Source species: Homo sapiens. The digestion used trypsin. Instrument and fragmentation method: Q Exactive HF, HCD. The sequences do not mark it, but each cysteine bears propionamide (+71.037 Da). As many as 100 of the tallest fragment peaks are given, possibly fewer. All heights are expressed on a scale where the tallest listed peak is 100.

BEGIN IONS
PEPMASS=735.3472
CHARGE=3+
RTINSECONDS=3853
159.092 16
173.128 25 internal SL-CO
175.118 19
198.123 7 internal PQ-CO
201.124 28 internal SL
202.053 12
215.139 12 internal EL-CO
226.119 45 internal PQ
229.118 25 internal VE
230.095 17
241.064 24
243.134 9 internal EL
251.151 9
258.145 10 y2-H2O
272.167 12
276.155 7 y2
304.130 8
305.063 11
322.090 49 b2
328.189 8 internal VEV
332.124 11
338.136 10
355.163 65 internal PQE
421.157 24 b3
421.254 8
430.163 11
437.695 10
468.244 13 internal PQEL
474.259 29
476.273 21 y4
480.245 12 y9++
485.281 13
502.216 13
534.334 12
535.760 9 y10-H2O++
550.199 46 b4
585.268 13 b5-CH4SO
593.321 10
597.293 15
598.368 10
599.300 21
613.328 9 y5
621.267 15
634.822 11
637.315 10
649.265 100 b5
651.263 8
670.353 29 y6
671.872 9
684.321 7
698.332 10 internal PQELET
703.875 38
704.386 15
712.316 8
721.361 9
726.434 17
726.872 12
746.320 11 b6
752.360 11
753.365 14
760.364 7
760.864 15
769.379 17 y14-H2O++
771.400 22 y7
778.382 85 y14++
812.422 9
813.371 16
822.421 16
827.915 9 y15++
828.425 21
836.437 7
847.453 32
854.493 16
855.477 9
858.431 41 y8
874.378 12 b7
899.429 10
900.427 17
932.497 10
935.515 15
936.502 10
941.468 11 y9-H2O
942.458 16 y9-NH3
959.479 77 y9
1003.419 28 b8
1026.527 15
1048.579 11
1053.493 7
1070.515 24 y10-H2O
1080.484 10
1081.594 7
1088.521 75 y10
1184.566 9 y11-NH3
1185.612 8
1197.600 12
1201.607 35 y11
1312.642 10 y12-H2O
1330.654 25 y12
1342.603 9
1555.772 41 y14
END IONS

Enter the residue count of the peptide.
Residues: 19.

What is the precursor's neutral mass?
That works out to 2203.020 Da: (m/z − 1.00728) × 3.

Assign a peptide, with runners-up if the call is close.
CM(ox)VEVPQELETSTGHSLEK
Estimated confidence: 99%